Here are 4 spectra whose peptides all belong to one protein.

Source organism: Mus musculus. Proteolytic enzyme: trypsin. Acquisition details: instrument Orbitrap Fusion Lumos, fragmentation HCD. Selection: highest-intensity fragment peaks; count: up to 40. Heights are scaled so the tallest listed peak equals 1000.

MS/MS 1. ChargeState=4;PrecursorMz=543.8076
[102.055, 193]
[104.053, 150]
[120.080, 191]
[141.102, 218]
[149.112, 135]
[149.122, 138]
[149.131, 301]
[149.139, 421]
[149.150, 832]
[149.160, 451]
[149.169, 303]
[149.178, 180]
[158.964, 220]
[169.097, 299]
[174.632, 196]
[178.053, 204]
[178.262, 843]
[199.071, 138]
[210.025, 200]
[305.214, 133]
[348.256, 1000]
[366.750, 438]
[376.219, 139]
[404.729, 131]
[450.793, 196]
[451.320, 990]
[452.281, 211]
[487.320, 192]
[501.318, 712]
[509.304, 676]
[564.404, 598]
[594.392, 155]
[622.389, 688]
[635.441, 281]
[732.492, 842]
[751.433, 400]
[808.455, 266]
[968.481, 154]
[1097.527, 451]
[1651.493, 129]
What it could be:
1) [TMTpro]-FGLEGC[Carbamidomethyl]EVMIPALK[TMTpro] | confident, 99%
Ion assignments:
102.06 → immonium E
104.05 → immonium M
120.08 → immonium F
141.10 → int. PA-28
169.10 → int. PA
305.21 → intact tag
366.75 → y4^2
451.32 → y1
452.28 → b1
509.30 → b2
564.40 → y2
594.39 → a3
622.39 → b3
635.44 → y3
732.49 → y4
751.43 → b4
808.46 → b5
968.48 → b6
1097.53 → b7

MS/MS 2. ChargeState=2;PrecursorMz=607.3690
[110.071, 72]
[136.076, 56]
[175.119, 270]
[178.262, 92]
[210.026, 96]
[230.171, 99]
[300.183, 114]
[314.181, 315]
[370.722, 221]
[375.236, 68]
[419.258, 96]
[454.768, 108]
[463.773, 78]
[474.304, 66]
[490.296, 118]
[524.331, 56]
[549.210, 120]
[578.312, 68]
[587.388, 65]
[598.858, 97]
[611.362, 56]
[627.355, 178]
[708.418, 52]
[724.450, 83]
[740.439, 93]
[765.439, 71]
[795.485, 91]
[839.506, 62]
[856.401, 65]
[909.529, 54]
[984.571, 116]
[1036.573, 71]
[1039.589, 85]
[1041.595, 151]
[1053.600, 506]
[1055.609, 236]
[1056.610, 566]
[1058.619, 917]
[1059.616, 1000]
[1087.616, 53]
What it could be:
1) [TMTpro]-NAHLVSLR | confident, 99%
Ion assignments:
110.07 → immonium H
175.12 → y1
370.72 → b4^2
375.24 → y3
419.26 → b1
454.77 → b6-18^2
463.77 → b6^2
474.30 → y4
490.30 → b2
587.39 → y5
598.86 → precursor-17^2
627.36 → b3
724.45 → y6
740.44 → b4
795.49 → y7
839.51 → b5

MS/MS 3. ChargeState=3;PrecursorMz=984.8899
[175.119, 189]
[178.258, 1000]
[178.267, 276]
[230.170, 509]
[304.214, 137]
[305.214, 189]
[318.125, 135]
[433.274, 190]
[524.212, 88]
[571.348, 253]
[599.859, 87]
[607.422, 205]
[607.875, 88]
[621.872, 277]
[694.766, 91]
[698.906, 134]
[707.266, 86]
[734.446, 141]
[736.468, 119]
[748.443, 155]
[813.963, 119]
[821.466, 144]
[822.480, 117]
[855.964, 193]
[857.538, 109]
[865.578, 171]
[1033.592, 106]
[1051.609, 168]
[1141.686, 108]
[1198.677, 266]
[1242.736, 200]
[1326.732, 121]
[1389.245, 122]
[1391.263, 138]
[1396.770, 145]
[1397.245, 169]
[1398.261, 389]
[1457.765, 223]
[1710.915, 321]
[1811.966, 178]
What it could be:
1) [TMTpro]-QK[TMTpro]FETPGVMQFSVEEK[TMTpro]R | confident, 99%
Ion assignments:
175.12 → y1
304.21 → y2^2
305.21 → intact tag
433.27 → b1
571.35 → b4^2
607.42 → y2
621.87 → b5^2
698.91 → b7^2
736.47 → y3
748.44 → b8^2
813.96 → b9^2
855.96 → y12^2
865.58 → b2
1033.59 → y6-18
1051.61 → y6
1141.69 → b4
1198.68 → y7
1242.74 → b5
1326.73 → y8
1457.77 → y9
1710.92 → y12
1811.97 → y13

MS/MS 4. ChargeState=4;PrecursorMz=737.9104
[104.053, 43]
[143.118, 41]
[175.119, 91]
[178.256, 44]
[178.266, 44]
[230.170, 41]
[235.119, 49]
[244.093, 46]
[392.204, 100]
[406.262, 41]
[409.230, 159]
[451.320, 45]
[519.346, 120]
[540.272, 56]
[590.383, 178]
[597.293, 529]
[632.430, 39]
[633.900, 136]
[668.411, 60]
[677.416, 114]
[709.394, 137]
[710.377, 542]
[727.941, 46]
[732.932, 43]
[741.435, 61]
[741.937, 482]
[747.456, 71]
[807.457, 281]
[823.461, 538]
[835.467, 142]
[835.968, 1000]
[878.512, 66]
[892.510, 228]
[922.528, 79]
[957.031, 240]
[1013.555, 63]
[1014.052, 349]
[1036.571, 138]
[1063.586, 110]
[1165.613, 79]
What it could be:
1) [TMTpro]-TIIDK[TMTpro]SSEMGIENVILGMPHR | confident, 99%
Ion assignments:
104.05 → immonium M
175.12 → y1
235.12 → int. PH
244.09 → int. EN
392.20 → y3-17
406.26 → b1
409.23 → y3
519.35 → b2
540.27 → y4
590.38 → b5^2
597.29 → y5
632.43 → b3
633.90 → b6^2
668.41 → b7-18^2
677.42 → b7^2
710.38 → y6
732.93 → b8-18^2
741.94 → b8^2
747.46 → b4
807.46 → b9^2
823.46 → y7
835.97 → b10^2
892.51 → b11^2
922.53 → y8
957.03 → b12^2
1014.05 → b13^2
1036.57 → y9
1063.59 → b14^2
1165.61 → y10

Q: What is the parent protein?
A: 2-oxoglutarate dehydrogenase-like, mitochondrial (Ogdhl, E9Q7L0).

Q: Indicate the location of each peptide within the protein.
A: QKFETPGVMQFSVEEKR (242-258), FGLEGCEVMIPALK (284-297), TIIDKSSEMGIENVILGMPHR (298-318), NAHLVSLR (1005-1012).

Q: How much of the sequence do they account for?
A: Residue count: 60 covered of 1029 total (6%).